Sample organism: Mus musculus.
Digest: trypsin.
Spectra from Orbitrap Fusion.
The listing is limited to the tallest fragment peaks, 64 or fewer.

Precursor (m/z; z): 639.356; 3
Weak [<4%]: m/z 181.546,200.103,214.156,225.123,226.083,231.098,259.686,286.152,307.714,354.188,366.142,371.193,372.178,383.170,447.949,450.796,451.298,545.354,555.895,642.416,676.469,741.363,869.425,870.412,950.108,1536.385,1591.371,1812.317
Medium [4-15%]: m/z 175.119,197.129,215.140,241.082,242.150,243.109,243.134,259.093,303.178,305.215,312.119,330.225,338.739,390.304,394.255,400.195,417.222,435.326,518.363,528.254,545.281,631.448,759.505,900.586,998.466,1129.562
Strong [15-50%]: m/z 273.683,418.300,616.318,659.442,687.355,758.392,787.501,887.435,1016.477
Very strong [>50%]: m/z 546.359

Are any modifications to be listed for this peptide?
Yes, the peptide carries a TMTpro tag on the N-terminus.

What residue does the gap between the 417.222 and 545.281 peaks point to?
Spacing 128.059 -> glutamine (Q), residue mass 128.059.

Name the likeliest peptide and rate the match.
* (+304.21)-LQLQLEEAAAQNQR (0.99)

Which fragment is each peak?
175.119 y1 +R | 303.178 y2 +Q | 417.222 y3 +N | 545.281 y4 +Q | 616.318 y5 +A | 687.355 y6 +A | 758.392 y7 +A | 887.435 y8 +E | 1016.477 y9 +E | 1129.562 y10 +L | 418.300 b1 +(+304.21)-L | 546.359 b2 +Q | 659.442 b3 +L | 787.501 b4 +Q | 900.586 b5 +L | 286.152 y2-NH3 | 400.195 y3-NH3 | 528.254 y4-NH3 | 741.363 y7-NH3 | 869.425 y8-H2O | 870.412 y8-NH3 | 998.466 y9-H2O | 642.416 b3-NH3 | 390.304 a1 | 518.363 a2 | 631.448 a3 | 759.505 a4 | 200.103 internal-AQ | 214.156 internal-QL-CO | 215.140 internal-LE-CO | 225.123 internal-LE-H2O | 231.098 internal-EE-CO | 241.082 internal-EE-H2O | 242.150 internal-QL | 243.109 internal-QN | 243.134 internal-LE | 259.093 internal-EE | 371.193 internal-QLE | 372.178 internal-LEE | 305.215 cleaved tag

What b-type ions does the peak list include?
b1, b2, b3, b4 and b5.

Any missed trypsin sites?
No missed sites.